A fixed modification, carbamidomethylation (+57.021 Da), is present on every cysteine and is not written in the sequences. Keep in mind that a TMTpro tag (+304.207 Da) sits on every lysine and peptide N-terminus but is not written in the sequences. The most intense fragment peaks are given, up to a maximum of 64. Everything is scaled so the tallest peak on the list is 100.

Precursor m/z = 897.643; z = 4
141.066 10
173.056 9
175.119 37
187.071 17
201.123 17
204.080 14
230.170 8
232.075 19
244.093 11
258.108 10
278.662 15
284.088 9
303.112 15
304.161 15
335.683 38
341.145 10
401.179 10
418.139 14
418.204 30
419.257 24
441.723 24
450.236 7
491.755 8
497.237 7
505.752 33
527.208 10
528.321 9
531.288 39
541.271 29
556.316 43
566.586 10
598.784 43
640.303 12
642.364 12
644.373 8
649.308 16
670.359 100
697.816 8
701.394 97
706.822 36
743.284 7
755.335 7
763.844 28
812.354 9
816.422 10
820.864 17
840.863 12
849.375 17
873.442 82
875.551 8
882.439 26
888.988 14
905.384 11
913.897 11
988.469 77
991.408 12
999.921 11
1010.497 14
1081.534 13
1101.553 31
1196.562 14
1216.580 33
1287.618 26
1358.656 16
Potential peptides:
* NHNPDQADTDNNGEGDACAADIDGDGILNER (prob. 99%)
Modified residues: only the fixed ones
Monoisotopic mass: 3586.5423 Da
Source protein: Thrombospondin-1 (THBS1, P07996)
Taxon: Homo sapiens
Measured neutral mass: 3586.543 Da
Specificity: one end was not made by the enzyme
Order not shown by the fragments: P4-D5, G15-D16, A17-C18
Peak labels: 670.36 is b3, 701.39 is y6, 873.44 is y8, 988.47 is y9, 598.78 is b8++, 556.32 is b2, 531.29 is y4, 335.68 is b3++, 175.12 is y1, 706.82 is b10++, 505.75 is b6++, 1216.58 is y11, 1101.55 is y10, 418.20 is y3, 541.27 is b7++, 763.84 is b11++, 882.44 is b5, 1287.62 is y12, 441.72 is b5++, 419.26 is b1, 232.08 is int AC, 820.86 is b12++, 849.38 is b13++, 187.07 is int AD, 649.31 is b9++, 1358.66 is y13, 303.11 is int ACA, 304.16 is y2, 278.66 is b2++, 1010.50 is b6, 418.14 is int DACA, 204.08 is int AC-CO, 1196.56 is b8, 1081.53 is b7, 840.86 is b13-NH3++, 642.36 is a3, 991.41 is b16-NH3++, 640.30 is b9-H2O++, 905.38 is b14-NH3++, 999.92 is b16++, 244.09 is int DQ, 913.90 is b14++, 401.18 is y3-NH3, 527.21 is int PDQAD, 341.15 is int PDQ, 258.11 is int AAD, 816.42 is y7, 812.35 is b12-NH3++, 173.06 is int GD, 528.32 is a2, 697.82 is b10-H2O++, 644.37 is y5, 755.34 is b11-NH3++, 497.24 is b6-NH3++

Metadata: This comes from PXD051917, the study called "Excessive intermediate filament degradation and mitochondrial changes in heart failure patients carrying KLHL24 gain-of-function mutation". The analysed material came from Homo sapiens. The peptides result from digestion with trypsin. The instrument in this experiment was Orbitrap Exploris 480; ions were fragmented by HCD.